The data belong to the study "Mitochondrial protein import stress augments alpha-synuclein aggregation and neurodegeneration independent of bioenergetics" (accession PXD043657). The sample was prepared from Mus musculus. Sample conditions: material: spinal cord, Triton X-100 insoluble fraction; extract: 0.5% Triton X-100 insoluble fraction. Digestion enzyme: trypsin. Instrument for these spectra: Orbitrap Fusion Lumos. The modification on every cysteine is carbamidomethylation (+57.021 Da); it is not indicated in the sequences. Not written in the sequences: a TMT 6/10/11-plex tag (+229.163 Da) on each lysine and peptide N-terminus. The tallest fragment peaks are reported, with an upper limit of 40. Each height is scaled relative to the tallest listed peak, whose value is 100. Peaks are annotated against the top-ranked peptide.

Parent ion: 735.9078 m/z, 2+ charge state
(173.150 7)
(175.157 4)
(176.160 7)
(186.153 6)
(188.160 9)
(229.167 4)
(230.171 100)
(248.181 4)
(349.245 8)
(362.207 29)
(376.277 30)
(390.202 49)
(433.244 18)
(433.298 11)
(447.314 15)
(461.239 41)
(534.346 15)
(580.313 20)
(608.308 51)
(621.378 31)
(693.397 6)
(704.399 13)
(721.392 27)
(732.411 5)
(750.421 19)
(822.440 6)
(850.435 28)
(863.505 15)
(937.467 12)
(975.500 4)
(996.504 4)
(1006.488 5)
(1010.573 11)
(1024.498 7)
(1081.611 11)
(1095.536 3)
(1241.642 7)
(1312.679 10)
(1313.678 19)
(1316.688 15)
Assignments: y1 +K at 376.277, y2 +A at 447.314, y3 +S at 534.346, y4 +S at 621.378, y5 +E at 750.421, y6 +L at 863.505, y7 +F at 1010.573, y8 +A at 1081.611, b1 +C at 390.202, b2 +A at 461.239, b3 +F at 608.308, b4 +L at 721.392, b5 +E at 850.435, b6 +S at 937.467, b7 +S at 1024.498, b8 +A at 1095.536, y5-H2O at 732.411, b7-H2O at 1006.488, a1 at 362.207, a2 at 433.244, a3 at 580.313, a4 at 693.397, a5 at 822.440, a7 at 996.504, intact tag at 230.171
Shortlist:
1. CAFLESSAK (99%)
PTMs: only the fixed ones | Monoisotopic mass: 1469.7954 Da | Share of listed intensity explained: 81% | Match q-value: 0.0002 | Precursor neutral mass: 1469.801 Da | Specificity: one end was not made by the enzyme